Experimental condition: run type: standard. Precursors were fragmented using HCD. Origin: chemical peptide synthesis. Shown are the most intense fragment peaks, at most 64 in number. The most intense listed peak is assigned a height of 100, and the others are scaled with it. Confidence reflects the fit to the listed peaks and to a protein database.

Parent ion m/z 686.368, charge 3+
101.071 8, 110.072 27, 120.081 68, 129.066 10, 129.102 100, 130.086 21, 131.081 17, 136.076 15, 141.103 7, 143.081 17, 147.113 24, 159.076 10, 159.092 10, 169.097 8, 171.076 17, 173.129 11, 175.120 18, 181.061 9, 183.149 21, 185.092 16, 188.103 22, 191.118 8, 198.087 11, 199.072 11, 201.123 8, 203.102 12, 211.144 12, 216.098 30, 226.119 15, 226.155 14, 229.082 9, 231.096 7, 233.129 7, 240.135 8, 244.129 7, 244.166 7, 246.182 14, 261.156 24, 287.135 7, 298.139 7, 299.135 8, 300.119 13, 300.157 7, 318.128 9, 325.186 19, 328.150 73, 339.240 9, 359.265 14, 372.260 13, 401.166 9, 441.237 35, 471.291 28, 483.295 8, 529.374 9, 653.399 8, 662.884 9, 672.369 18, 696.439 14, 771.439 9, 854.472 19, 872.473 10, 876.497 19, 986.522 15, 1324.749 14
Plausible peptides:
#1 NTTTESVPLKNTVSNPLNK	0.99
Mods: none; Formula: C87H149N25O32; Calculated monoisotopic mass: 2056.0800 Da; Matched intensity: 44%; Bond coverage: 9 of 18
Annotated peaks:
m/z 147.113: y1
m/z 261.156: y2
m/z 131.081: y2++
m/z 471.291: y4
m/z 672.369: y6
m/z 771.439: y7
m/z 872.473: y8
m/z 986.522: y9
m/z 1324.749: y12
m/z 662.884: y12++
m/z 216.098: b2
m/z 129.102: y1-H2O
m/z 130.086: y1-NH3
m/z 244.129: y2-NH3
m/z 854.472: y8-H2O
m/z 198.087: b2-H2O
m/z 199.072: b2-NH3
m/z 299.135: b3-H2O
m/z 300.119: b3-NH3
m/z 401.166: b4-NH3
m/z 188.103: a2
m/z 318.128: int TES
m/z 325.186: int NPL
m/z 339.240: int PLK
m/z 653.399: int PLKNTV